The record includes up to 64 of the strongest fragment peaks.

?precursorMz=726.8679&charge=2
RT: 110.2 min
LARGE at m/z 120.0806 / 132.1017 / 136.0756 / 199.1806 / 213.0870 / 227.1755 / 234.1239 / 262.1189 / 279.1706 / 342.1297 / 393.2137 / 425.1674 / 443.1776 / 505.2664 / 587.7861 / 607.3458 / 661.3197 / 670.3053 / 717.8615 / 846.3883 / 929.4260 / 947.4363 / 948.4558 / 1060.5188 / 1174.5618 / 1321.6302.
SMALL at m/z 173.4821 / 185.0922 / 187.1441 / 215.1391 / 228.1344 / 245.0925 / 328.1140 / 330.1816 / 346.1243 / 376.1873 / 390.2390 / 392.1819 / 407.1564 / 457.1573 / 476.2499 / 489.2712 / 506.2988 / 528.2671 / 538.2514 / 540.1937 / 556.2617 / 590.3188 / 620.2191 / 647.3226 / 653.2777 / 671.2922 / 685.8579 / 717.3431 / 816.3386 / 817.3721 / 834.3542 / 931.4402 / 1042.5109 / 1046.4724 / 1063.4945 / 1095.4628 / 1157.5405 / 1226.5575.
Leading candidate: ILYDPDETLNFI (confidence 99%)
PTMs: none; Formula: C68H101N13O22; Precursor mass error: +2.0 ppm; Share of listed intensity explained: 78%; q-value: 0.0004; From protein: Engulfment and cell motility protein 2 (ELMO2, Q96JJ3); Protein positions: 637-648; Observed mass: 1451.721 Da; Residues the ladder does not order: P5-D6
Fragment annotation: 120.0806 Imm-F | 132.1017 y1 | 136.0756 Imm-Y | 185.0922 internal DP-28 | 187.1441 internal TL-28 | 199.1806 a2 | 213.0870 internal DP | 215.1391 internal TL | 227.1755 b2 | 228.1344 internal LN | 234.1239 internal NF-28 | 262.1189 internal NF | 279.1706 y2 | 328.1140 internal DPD | 342.1297 internal PDE | 346.1243 internal DET | 376.1873 y3-17 | 390.2390 b3 | 392.1819 internal LYD | 393.2137 y3 | 443.1776 internal PDET | 457.1573 internal DPDE | 476.2499 internal TLNF | 489.2712 y4-17 | 505.2664 b4 | 506.2988 y4 | 556.2617 internal PDETL | 590.3188 y5-17 | 607.3458 y5 | 670.3053 internal PDETLN | 717.3431 b6 | 717.8615 precursor-18^2 | 846.3883 b7 | 929.4260 b8-18 | 931.4402 y8-17 | 947.4363 b8 | 1042.5109 b9-18 | 1046.4724 y9-17 | 1060.5188 b9 | 1063.4945 y9 | 1157.5405 b10-17 | 1174.5618 b10 | 1226.5575 y10 | 1321.6302 b11

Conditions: The sample was prepared from Homo sapiens. Undigested sample; no protease applied. Mass spectrometer Orbitrap Fusion, fragmentation HCD.